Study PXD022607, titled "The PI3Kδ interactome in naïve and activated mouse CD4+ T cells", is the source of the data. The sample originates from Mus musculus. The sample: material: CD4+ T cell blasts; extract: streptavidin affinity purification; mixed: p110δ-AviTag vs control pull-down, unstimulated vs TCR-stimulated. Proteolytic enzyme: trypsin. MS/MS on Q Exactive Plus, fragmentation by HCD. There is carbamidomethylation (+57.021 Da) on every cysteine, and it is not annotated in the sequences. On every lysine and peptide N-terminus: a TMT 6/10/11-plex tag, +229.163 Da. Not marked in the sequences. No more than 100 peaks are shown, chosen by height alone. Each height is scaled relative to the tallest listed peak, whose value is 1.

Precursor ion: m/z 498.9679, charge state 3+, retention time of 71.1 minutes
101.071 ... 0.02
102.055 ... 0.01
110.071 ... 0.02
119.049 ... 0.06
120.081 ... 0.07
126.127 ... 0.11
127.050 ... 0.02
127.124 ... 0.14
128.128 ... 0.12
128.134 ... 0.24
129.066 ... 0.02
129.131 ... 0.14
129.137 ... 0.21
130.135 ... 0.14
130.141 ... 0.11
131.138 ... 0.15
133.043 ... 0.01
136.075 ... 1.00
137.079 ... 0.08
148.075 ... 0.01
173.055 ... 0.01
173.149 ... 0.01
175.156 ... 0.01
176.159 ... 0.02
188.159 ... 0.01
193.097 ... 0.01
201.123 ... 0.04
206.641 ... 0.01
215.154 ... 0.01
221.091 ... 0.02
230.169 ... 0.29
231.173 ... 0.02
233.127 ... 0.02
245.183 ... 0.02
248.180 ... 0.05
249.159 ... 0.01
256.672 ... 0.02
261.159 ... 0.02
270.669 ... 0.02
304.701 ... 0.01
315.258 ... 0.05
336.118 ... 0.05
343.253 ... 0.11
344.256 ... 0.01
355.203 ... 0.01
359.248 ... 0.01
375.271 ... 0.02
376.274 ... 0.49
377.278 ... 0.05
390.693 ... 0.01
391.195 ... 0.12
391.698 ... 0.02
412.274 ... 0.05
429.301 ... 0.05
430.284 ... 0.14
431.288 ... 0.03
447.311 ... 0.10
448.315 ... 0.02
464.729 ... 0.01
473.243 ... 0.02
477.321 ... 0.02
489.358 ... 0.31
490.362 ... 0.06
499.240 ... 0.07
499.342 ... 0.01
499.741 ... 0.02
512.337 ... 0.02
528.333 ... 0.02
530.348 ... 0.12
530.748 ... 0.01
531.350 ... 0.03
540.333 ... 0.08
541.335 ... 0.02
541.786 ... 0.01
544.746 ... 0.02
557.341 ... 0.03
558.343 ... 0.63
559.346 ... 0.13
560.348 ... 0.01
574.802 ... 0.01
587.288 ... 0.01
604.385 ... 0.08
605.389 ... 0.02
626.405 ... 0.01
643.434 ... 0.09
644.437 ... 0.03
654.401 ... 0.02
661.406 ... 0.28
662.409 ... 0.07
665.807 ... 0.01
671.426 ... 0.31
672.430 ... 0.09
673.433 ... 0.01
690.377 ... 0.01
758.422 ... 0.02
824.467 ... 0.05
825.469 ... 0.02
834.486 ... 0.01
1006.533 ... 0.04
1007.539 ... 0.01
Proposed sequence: ISQLYGDLK
Assignment confidence: very strong, 99%
PTMs: only the fixed ones
Elemental formula: C63[13C]8H117N13[15N]2O19
Monoisotopic mass: 1493.8859 Da
Precursor error: -2.7 ppm
Share of listed intensity explained: 84%
Backbone bonds with an ion: 8 of 8
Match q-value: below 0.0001
Protein's organism: Mus musculus
Order taken from the database: none
Peaks accounted for: imm Q (101.071); reporter ion (126.127); reporter ion (127.124); reporter ion (128.128); reporter ion (128.134); reporter ion (129.131); reporter ion (129.137); reporter ion (130.135); reporter ion (130.141); reporter ion (131.138); imm Y (136.075); imm Y 13C (137.079); int(GD) (173.055); int(YG-CO) (193.097); int(YG) (221.091); intact tag (230.169); intact tag 13C (231.173); y2²⁺ (245.183); a1 (315.258); int(YGD) (336.118); b1 (343.253); b1 13C (344.256); y1-NH3 (359.248); y1 (376.274); y1 13C (377.278); b2-H2O (412.274); b2 (430.284); b2 13C (431.288); y2 (489.358); y2 13C (490.362); a3 (530.348); a3 13C (531.350); b3-H2O (540.333); b3-H2O 13C (541.335); b3 (558.343); b3 13C (559.346); b3 13C2 (560.348); y3 (604.385); y3 13C (605.389); a4 (643.434); a4 13C (644.437); b4-NH3 (654.401); y4 (661.406); y4 13C (662.409); b4 (671.426); b4 13C (672.430); b4 13C2 (673.433); y5 (824.467); y5 13C (825.469); b5 (834.486); b7 (1006.533); b7 13C (1007.539)